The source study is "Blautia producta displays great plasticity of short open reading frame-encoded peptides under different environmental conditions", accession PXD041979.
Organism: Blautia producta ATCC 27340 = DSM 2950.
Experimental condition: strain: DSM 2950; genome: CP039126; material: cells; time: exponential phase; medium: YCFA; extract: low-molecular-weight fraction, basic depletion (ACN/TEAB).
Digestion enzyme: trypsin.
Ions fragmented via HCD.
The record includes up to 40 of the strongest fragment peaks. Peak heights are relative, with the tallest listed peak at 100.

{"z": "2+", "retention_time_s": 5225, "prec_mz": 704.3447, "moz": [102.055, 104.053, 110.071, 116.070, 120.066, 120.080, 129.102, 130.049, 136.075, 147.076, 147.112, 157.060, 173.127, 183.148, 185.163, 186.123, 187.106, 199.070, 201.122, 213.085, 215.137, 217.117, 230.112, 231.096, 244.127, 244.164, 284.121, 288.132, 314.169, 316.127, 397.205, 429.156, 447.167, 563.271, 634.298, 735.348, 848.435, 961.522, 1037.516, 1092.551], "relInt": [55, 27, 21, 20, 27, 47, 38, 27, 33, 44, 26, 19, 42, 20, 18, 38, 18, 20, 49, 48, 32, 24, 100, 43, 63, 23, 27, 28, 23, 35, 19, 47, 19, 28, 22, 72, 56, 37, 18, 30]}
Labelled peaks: 147.112 is y1 +K; 563.271 is y5; 634.298 is y6 +A; 735.348 is y7 +T; 848.435 is y8 +I; 961.522 is y9 +L; 1092.551 is y10 +M; 316.127 is b2 +EW; 447.167 is b3 +M; 129.102 is y1-H2O; 429.156 is b3-H2O; 102.055 is a1; 288.132 is a2; 230.112 is int. TAG; 104.053 is imm(M)
Match: EWMLITAGTEEK
Match confidence: 99%
Bonds covered: 7 of 11; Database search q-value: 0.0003; Source protein: Flavin reductase family protein (GXM18_07725, A0ABX6J5Q9); Location: 22-33; Precursor neutral mass: 1406.675 Da